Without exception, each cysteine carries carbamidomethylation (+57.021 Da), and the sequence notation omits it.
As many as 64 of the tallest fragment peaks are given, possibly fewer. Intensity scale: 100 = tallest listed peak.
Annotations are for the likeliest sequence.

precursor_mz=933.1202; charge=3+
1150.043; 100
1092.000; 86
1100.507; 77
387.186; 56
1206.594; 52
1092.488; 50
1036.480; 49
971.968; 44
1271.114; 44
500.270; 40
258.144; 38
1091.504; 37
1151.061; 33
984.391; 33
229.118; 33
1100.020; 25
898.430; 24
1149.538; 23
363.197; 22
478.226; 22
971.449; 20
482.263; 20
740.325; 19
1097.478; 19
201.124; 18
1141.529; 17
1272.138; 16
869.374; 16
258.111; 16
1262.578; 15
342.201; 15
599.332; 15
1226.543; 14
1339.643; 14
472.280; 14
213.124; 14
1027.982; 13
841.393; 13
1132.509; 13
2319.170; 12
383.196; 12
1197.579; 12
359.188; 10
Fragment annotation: 363.20 -> y3 +STR; 478.23 -> y4 +D; 740.33 -> y6 +FD; 869.37 -> y7 +E; 984.39 -> y8 +D; 1097.48 -> y9 +L; 841.39 -> y14^2+; 971.45 -> y16^2+ +FL; 1100.02 -> y18^2+ +QE; 1149.54 -> y19^2+ +V; 258.14 -> b3 +SAV; 387.19 -> b4 +E; 500.27 -> b5 +L; 599.33 -> b6 +V; 1091.50 -> y18-NH3^2+; 1197.58 -> y20-NH3^2+; 482.26 -> b5-H2O; 342.20 -> internal-VEL; 1092.00 -> y18-NH3^2+ isotope
Call: SAVELVQEFLNDLNKLDEFDDSTR - very strong, 99%
Molecular formula: C121H189N31O45 | Intensity explained: 43% | Cleavages seen: 12 of 23 | Measured neutral mass: 2796.339 Da | Order not shown by the fragments: S1-V3, Q7-E8, F9-L10, N11-K15, F19-D20, S22-R24

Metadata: The sample was obtained from Cricetulus griseus. Experimental condition: strain: CHO-K1 (monoclonal antibody producing); material: cells; medium: SFM-II; treatment: temperature shift to 31 °C. Peptides were produced with trypsin as the protease. Mass spectrometer Orbitrap Eclipse, fragmentation HCD.